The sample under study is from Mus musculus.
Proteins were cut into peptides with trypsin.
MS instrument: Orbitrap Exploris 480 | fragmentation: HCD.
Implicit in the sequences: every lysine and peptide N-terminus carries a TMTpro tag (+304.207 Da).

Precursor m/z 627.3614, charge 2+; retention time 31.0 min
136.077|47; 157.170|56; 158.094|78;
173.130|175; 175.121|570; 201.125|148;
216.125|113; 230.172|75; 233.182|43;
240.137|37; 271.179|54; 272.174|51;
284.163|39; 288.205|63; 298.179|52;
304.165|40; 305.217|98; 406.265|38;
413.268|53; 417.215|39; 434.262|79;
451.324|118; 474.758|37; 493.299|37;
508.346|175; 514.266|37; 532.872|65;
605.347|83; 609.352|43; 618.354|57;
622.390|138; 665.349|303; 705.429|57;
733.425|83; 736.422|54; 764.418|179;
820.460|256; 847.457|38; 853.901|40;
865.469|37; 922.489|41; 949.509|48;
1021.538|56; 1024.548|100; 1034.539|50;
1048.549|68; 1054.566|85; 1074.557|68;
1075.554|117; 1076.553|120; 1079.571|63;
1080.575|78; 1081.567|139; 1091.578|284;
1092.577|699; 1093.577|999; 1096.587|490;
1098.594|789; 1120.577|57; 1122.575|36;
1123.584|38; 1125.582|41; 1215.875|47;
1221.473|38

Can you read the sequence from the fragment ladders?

With m/z 627.3614 and charge 2+, the precursor has a neutral mass of 1252.708 Da.

The y series is read from the C-terminus and starts from water plus a proton (19.018):
y1 175.121: +156.103 = R
y2 288.205: +113.084 = L/I
y? 733.425: +445.220 = residues left unassigned
y? 820.460: +87.035 = S
Beyond the last y ion, up to the whole peptide (MH+): 433.26 = E with the terminal +304.21

b-ion ladder, read starting at the N-terminus, from a single proton (1.007):
b1 434.262: +433.255 = E with the terminal +304.21
b? 665.349: +231.087 = a gap, perhaps C + Q
b? 764.418: +99.069 = V
b? 865.469: +101.051 = T
Interval from the last b ion to the full peptide (MH+ less H2O): 370.24 = residues left unassigned

b 665.349 plus y 733.425 differs from the neutral mass plus two protons by 144.05 = a gap, perhaps G + S
b 865.469 plus y 288.205 differs from the neutral mass plus two protons by 101.05 = T

Sequence with mass gaps: ES<144.05>VTTLR. I and L are not distinguished.

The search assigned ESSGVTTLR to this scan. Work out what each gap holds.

144.05: SG, 144.053 by calculation
Total: 1252.695 Da calculated, 1252.708 Da from the precursor.

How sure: 99%
Fragment ions: 175.121 y1, 288.205 y2, 733.425 y7, 820.460 y8, 434.262 b1, 665.349 b4, 764.418 b5, 865.469 b6, 158.094 y1-NH3, 271.179 y2-NH3, 847.457 b6-H2O, 406.265 a1, 493.299 a2, 736.422 a5, 618.354 precursor-H2O^2, 305.217 cleaved tag